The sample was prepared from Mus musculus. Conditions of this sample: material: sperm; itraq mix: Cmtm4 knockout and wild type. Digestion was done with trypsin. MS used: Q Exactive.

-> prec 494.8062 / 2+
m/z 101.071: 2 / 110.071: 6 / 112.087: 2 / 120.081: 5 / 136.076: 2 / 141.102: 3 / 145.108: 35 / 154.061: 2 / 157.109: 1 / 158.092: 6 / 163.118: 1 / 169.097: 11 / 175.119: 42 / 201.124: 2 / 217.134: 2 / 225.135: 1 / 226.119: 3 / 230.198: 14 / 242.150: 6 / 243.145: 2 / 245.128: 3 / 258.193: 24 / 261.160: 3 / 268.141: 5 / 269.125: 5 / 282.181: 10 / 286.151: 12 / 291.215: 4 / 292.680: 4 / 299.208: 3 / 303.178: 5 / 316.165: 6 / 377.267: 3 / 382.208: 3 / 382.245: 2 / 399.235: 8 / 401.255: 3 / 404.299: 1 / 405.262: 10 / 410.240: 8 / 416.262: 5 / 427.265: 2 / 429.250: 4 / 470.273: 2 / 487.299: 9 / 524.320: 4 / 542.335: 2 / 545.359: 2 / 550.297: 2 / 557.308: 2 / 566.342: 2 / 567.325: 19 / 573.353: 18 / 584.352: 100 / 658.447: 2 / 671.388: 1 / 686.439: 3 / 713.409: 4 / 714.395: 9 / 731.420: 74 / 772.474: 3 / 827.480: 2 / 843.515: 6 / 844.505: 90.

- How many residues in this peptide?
  A total of 7 residues.

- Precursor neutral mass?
  Take the m/z, subtract 1.00728, multiply what remains by 2, and you get 987.598 Da.

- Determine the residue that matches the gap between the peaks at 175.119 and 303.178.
  Gap: 128.059 | Match: glutamine (Q) | Residue mass: 128.059

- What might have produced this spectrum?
  1) (itraq4)-LFPALQR: 99%

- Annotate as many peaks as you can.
  101.071	imm. Q
112.087	imm. R-NH3
120.081	imm. F
141.102	internal-PA-CO
145.108	cleaved tag
157.109	y1-H2O
158.092	y1-NH3
169.097	internal-PA
175.119	y1
217.134	internal-FP-CO
230.198	a1
242.150	internal-LQ
245.128	internal-FP
258.193	b1
282.181	internal-PAL
286.151	y2-NH3
292.680	y5++
303.178	y2
316.165	internal-FPA
377.267	a2
399.235	y3-NH3
405.262	b2
410.240	internal-PALQ
416.262	y3
429.250	internal-FPAL
470.273	y4-NH3
487.299	y4
545.359	a4
567.325	y5-NH3
573.353	b4
584.352	y5
686.439	b5
714.395	y6-NH3
731.420	y6

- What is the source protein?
  Coiled-coil domain-containing protein 116 (Ccdc116, Q80X53), residues 309 to 315.

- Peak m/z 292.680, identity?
  The signal at m/z 292.680 is annotated y5++: the last 5 residues (PALQR), charge 2+.